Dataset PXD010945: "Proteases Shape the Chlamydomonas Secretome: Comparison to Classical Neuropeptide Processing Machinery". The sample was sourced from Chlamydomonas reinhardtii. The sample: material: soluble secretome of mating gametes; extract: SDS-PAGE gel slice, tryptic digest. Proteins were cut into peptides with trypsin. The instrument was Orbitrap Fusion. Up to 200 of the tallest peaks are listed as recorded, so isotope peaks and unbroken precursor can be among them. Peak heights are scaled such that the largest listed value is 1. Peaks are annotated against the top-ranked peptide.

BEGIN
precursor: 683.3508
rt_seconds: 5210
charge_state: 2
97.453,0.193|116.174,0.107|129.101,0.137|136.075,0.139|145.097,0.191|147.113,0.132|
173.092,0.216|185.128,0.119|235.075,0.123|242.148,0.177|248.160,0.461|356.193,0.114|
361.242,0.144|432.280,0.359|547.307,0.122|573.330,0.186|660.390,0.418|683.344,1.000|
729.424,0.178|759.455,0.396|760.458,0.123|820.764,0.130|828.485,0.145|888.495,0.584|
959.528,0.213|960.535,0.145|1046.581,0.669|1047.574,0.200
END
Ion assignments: y1-H2O+ at 129.10 | a2+ at 145.10 | y1+ at 147.11 | b2+ at 173.09 | int AL at 185.13 | int M[+15.9949]S at 235.08 | y2+ at 248.16 | y3+ at 361.24 | y4+ at 432.28 | y5+ at 547.31 | y6+ at 660.39 | p++ at 683.34 | y7+ at 759.46 | y7+ iso1 at 760.46 | y8+ at 888.50 | y9+ at 959.53 | y9+ iso1 at 960.54 | y10+ at 1046.58
Best hit: ATM[+15.9949]SAEVLDALTK (near certain)
Modified residues: oxidation on M3; Calculated monoisotopic mass: 1364.6857 Da; Error: +1.0 ppm; Observed mass: 1364.687 Da; Stretches of unproven order: A1-T2